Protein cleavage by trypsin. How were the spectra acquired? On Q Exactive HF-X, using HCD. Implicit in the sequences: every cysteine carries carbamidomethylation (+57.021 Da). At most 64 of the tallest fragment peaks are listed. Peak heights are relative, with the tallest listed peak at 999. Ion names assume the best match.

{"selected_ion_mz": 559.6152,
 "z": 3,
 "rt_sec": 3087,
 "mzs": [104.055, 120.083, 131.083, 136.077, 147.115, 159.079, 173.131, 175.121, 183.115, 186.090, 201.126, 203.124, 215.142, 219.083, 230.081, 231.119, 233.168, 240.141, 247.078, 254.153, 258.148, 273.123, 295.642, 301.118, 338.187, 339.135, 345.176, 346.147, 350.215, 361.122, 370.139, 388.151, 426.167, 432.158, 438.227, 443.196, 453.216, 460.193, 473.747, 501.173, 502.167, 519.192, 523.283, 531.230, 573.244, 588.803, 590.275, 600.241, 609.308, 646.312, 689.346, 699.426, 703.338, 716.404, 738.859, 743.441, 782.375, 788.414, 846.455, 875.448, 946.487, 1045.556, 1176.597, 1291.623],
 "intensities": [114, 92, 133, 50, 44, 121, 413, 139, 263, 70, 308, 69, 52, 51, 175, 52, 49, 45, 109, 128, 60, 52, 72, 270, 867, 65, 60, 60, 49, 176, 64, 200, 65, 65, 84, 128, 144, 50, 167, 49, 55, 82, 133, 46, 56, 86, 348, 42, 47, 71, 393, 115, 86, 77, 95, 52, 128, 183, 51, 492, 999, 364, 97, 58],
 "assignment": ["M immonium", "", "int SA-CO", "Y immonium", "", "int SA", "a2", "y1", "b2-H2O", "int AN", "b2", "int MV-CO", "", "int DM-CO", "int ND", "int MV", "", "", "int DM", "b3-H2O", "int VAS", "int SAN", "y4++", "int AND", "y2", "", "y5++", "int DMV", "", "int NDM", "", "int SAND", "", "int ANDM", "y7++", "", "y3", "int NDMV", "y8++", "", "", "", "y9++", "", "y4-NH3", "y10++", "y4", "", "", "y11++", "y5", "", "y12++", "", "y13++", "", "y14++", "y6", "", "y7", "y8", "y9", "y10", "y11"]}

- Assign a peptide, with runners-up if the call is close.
  ISANDMVASVVHDYR [99%]

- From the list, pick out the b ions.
  b2.

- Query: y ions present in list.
  y1, y2, y3, y4, y5, y6, y7, y8, y9, y10, y11, y12, y13 and y14.